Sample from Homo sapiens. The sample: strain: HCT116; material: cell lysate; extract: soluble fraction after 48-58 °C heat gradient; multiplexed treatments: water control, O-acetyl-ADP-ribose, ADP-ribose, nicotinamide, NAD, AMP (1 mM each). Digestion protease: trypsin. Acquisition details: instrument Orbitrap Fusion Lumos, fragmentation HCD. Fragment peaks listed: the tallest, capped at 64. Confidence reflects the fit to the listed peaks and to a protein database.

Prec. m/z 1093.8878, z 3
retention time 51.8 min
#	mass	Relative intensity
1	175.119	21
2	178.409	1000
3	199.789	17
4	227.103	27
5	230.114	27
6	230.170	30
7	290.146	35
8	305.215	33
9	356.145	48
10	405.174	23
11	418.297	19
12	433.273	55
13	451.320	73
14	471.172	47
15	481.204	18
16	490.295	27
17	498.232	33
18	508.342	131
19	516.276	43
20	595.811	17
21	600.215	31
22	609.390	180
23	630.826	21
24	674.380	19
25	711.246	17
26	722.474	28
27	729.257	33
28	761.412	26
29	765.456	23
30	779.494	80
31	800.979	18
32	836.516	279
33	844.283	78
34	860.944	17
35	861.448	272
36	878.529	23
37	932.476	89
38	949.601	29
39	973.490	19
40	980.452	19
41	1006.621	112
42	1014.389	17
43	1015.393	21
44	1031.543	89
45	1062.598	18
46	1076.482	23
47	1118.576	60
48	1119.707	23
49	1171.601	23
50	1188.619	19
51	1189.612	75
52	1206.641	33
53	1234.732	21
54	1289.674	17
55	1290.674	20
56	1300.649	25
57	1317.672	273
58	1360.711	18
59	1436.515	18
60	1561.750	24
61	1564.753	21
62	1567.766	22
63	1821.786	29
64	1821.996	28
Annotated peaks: 227.10 -> PE internal, 305.22 -> tag ion, 356.15 -> PEE internal, 433.27 -> b1, 451.32 -> y1, 471.17 -> PEED internal, 490.30 -> b2, 508.34 -> y2, 600.22 -> PEEDE internal, 609.39 -> y3, 674.38 -> b4, 722.47 -> y4, 729.26 -> PEEDEE internal, 761.41 -> b5, 779.49 -> y5, 836.52 -> y6, 932.48 -> b7, 949.60 -> y7, 973.49 -> y16-NH3++, 1006.62 -> y8, 1031.54 -> b8, 1118.58 -> b9, 1119.71 -> y9, 1171.60 -> b10-H2O, 1189.61 -> b10, 1234.73 -> y10, 1289.67 -> a11, 1290.67 -> a11 M+1, 1300.65 -> b11-NH3, 1317.67 -> b11
First choice: [+304.2071]-QGPSSGNVSAQPEEDEEDLGIGGLTGK[+304.2071] (99%)
Modified residues: a TMTpro tag on the N-terminus and a TMTpro tag on K27
Calculated monoisotopic mass: 3278.6400 Da
Precursor mass error: +0.5 ppm
Share of listed intensity explained: 49%
Protein: Gamma-tubulin complex component 4 (TUBGCP4, Q9UGJ1)
Protein positions: 207-233
Taxon: Homo sapiens
Order not fixed by the main ion series: P3-S4, G6-N7, P12-E17